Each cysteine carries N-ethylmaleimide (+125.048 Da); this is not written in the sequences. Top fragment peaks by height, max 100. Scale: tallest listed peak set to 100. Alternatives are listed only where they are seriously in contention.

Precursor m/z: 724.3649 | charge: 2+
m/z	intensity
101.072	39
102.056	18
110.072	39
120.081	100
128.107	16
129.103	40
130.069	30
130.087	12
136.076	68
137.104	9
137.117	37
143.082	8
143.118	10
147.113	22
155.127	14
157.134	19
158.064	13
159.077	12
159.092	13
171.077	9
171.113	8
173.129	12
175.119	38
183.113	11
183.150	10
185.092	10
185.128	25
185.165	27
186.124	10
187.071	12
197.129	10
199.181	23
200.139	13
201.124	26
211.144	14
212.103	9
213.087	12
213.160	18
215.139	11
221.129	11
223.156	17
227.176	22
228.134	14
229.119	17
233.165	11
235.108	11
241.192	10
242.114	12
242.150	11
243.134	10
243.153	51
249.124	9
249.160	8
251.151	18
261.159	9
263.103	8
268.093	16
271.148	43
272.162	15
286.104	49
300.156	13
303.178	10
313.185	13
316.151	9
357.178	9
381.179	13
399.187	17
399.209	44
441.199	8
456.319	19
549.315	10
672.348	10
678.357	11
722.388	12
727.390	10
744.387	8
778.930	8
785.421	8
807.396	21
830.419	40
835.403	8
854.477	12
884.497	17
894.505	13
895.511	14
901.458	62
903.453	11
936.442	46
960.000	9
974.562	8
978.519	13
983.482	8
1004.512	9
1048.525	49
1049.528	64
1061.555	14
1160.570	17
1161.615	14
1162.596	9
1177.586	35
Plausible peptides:
1) (+26)-MLQIEEEFVQR: very likely, 85%
Modified residues: an acetaldehyde adduct on the N-terminus
Monoisotopic mass: 1446.7177 Da
Bonds covered: 9 of 10
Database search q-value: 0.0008
Order not shown by the fragments: F8-V9
Matched peaks: 175.12 [y1], 303.18 [y2], 549.32 [y4], 678.36 [y5], 807.40 [y6], 936.44 [y7], 1049.53 [y8], 1177.59 [y9], 158.06 [b1], 271.15 [b2], 399.21 [b3], 1160.57 [y9-NH3], 130.07 [a1], 243.15 [a2], 101.07 [imm Q], 102.06 [imm E], 120.08 [imm F]

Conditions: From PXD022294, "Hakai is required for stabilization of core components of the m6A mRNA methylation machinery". Origin (species): Drosophila melanogaster. The sample: strain: S2R+; material: cells; silac mix: Hakai knockdown (heavy) vs lacZ control knockdown (light), forward. Protease for the digest: trypsin. Instrument: Q Exactive Plus (fragmentation by HCD).